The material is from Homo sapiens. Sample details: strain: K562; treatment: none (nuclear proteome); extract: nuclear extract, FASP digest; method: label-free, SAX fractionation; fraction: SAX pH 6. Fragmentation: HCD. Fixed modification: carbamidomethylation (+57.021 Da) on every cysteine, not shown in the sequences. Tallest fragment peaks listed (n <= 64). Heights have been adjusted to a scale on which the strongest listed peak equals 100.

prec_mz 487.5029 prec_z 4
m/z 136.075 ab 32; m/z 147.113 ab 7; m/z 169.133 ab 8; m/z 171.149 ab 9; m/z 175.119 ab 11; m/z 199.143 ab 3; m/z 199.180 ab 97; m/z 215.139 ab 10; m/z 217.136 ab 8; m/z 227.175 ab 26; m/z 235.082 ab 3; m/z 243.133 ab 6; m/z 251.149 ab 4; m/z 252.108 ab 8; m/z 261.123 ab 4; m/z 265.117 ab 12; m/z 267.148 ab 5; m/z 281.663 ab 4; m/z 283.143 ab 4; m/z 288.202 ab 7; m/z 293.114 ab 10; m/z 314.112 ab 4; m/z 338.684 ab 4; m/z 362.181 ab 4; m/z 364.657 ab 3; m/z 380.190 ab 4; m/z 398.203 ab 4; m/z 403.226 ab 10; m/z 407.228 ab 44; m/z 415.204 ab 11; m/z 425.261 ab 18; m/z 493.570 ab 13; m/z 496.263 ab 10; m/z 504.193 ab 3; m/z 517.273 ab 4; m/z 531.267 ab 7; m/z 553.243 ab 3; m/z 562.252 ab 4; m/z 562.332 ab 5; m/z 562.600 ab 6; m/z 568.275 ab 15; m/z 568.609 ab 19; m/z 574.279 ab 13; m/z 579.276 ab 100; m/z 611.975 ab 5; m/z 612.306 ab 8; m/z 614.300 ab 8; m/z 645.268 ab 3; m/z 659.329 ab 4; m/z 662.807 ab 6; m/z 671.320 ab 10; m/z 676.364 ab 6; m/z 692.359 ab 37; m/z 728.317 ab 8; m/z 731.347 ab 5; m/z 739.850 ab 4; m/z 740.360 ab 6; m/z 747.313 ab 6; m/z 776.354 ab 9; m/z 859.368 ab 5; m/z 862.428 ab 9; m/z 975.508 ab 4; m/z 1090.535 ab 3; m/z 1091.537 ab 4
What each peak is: y1 +R at 175.119; y2 +L at 288.202; y3 +H at 425.261; y4++ +H at 281.663; y5 +N at 676.364; y5++ at 338.684; y7 +GE at 862.428; y8 +L at 975.508; y9 +D at 1090.535; y10++ +H at 614.300; y11++ +N at 671.320; y12++ +H at 739.850; y12+++ at 493.570; y13+++ +L at 531.267; y14+++ +E at 574.279; y15+++ +I at 611.975; b2 +LI at 227.175; y5-NH3 at 659.329; y11-NH3++ at 662.807; a2 at 199.180; ELH-H2O internal at 362.181; ELH internal at 380.190; HNHD internal at 504.193; y15+++ iso1 at 612.306; y9 iso1 at 1091.537
Suggested sequence: LIELHNHDLGENHHLR
Probability correct: 0.99
Next best: n/a
Mods: none | Molecular formula: C84H131N29O25 | Mass error: -2.4 ppm | Share of listed intensity explained: 38% | Backbone bonds with an ion: 14 of 15 | Protein match: Polypyrimidine tract-binding protein 3 (PTBP3, O95758) | Protein positions: 529-544 | Organism: Homo sapiens | Measured neutral mass: 1945.982 Da